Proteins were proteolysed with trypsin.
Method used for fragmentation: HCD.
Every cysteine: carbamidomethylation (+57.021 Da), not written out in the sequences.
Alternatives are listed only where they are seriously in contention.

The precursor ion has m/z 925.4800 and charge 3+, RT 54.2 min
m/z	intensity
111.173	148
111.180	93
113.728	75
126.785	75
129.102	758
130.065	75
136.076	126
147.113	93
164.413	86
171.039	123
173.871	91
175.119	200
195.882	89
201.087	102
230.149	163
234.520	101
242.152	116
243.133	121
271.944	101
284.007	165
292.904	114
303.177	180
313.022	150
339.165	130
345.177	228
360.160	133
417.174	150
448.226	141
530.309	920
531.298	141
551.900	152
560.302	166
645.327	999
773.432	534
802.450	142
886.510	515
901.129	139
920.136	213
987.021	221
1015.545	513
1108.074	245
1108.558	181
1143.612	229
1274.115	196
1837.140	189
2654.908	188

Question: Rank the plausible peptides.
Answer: TKDSKLEMEVLEN[+0.9840]LQELKDLNQR
Certainty: 95%

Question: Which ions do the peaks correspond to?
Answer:
175.12  y1
230.15  b2
242.15  internal LQ
243.13  internal LE
303.18  y2
345.18  b3
360.16  internal MEV
530.31  y4
560.30  b5
645.33  y5
773.43  y6
886.51  y7
987.02  y16 2+
1015.55  y8
1108.07  y18 2+
1143.61  y9

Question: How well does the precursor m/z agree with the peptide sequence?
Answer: Error +0.5 ppm vs. calculated m/z 925.4795.

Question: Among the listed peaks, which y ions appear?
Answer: y1, y2, y4, y5, y6, y7, y8, y9, y16 and y18.

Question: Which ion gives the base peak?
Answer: That's y5 at m/z 645.327, in other words the last 5 residues (DLNQR), charge 1+.

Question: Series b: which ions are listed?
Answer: b2, b3 and b5.